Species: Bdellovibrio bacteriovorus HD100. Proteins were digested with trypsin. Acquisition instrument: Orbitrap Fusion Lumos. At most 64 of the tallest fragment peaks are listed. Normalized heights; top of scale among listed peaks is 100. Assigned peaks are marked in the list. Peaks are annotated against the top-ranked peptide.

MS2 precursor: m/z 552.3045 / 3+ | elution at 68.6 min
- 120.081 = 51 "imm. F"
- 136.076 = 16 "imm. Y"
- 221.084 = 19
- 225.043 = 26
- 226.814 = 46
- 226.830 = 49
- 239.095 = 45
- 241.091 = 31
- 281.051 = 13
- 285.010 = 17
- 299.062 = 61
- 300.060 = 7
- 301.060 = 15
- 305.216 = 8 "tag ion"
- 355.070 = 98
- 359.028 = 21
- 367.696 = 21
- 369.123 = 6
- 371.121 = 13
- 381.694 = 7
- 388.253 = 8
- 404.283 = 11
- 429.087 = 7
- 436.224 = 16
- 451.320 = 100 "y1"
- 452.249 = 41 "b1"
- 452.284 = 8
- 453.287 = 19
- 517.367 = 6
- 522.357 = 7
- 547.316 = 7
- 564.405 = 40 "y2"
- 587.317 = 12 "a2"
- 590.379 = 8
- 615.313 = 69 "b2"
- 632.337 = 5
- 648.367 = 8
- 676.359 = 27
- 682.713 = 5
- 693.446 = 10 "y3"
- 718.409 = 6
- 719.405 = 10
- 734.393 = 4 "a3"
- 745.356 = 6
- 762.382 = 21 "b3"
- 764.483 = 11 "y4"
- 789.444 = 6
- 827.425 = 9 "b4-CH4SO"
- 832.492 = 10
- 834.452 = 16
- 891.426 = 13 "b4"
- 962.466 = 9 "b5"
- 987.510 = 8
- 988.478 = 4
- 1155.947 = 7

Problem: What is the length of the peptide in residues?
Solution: Peptide length = 8 residues.

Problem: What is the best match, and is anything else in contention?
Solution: [+304.2071]-M[+15.9949]YFEAELK[+304.2071]
Conf.: 99%

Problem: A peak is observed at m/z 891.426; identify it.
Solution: m/z 891.426, ion b4, the first 4 residues (MYFE), charge 1+.

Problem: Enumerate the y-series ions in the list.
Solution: y1, y2, y3 and y4.

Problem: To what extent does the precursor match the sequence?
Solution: The calculated value is m/z 552.3051, and the resulting error is -1.0 ppm.

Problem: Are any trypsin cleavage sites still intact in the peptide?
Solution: There are none.